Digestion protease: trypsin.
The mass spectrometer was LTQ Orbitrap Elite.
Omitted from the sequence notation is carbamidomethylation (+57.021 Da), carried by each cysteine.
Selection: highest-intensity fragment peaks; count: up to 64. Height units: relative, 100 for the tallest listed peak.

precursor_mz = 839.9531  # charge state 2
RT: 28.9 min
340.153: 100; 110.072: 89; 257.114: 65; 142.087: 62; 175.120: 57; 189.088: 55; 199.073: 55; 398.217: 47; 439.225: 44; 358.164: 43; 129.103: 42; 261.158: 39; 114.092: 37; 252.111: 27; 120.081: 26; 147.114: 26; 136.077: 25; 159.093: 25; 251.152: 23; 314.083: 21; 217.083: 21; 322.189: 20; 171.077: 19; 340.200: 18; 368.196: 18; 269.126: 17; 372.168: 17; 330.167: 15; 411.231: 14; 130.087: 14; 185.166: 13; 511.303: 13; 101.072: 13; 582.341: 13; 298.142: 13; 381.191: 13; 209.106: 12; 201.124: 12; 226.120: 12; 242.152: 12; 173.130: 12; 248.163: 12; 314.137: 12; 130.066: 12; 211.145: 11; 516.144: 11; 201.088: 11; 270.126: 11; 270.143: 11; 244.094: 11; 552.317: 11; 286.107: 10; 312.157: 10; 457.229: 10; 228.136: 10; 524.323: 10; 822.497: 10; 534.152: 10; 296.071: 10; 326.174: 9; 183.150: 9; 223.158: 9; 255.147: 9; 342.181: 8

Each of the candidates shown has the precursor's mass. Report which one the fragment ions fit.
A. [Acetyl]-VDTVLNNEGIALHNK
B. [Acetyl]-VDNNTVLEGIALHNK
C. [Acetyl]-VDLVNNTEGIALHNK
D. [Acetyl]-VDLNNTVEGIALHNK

Select A ([Acetyl]-VDTVLNNEGIALHNK).

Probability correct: 99%
Peaks accounted for:
y1 147.114
y2 261.158
y3 398.217
y4 511.303
y5 582.341
b1 142.087
b2 257.114
b3 358.164
b4 457.229
y1-H2O 129.103
y1-NH3 130.087
y3-NH3 381.191
b3-H2O 340.153
b4-H2O 439.225
a1 114.092
a3 330.167
int. TV-CO 173.130
int. DT-CO 189.088
int. DT-H2O 199.073
int. TV 201.124
int. DT 217.083
int. LH-CO 223.158
int. LN 228.136
int. GIA 242.152
int. NE 244.094
int. LH 251.152
int. HN 252.111
int. ALH 322.189
int. LNN 342.181
immonium H 110.072